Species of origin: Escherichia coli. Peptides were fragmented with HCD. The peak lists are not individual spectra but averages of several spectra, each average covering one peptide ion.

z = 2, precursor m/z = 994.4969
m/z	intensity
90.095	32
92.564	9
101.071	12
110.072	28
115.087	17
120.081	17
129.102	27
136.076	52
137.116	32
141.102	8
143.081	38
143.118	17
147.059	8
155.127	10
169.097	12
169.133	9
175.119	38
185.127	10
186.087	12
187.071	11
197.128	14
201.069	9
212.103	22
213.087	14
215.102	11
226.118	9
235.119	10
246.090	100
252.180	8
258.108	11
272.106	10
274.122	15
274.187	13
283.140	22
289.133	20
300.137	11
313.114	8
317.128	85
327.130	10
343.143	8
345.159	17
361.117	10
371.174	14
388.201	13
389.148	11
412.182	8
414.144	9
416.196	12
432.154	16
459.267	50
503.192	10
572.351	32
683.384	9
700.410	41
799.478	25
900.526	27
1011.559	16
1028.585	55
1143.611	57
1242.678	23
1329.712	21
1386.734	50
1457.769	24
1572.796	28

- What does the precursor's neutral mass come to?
  Mass (neutral) 1986.979 Da, computed as (m/z − 1.00728) × 2.

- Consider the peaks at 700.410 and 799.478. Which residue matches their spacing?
  Taking the difference yields 99.068, in agreement with valine (V), residue mass 99.068.

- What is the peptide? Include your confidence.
  AACAVDAGSVDQTVQLGQVR [firm]

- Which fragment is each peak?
  101.07 imm. Q | 115.09 a2 | 143.08 b2 | 175.12 y1 | 186.09 GQ internal | 187.07 DA internal | 215.10 VD internal | 246.09 b3 | 274.12 CAV internal | 274.19 y2 | 289.13 a4 | 317.13 b4 | 345.16 ACAV internal | 388.20 a5 | 389.15 CAVD internal | 416.20 b5 | 459.27 y4 | 572.35 y5 | 683.38 y6-NH3 | 700.41 y6 | 799.48 y7 | 900.53 y8 | 1011.56 y9-NH3 | 1028.59 y9 | 1143.61 y10 | 1242.68 y11 | 1329.71 y12 | 1386.73 y13 | 1457.77 y14 | 1572.80 y15

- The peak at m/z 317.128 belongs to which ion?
  The ion observed at m/z 317.128 is b4. It represents the first 4 residues (AACA), charge 1+.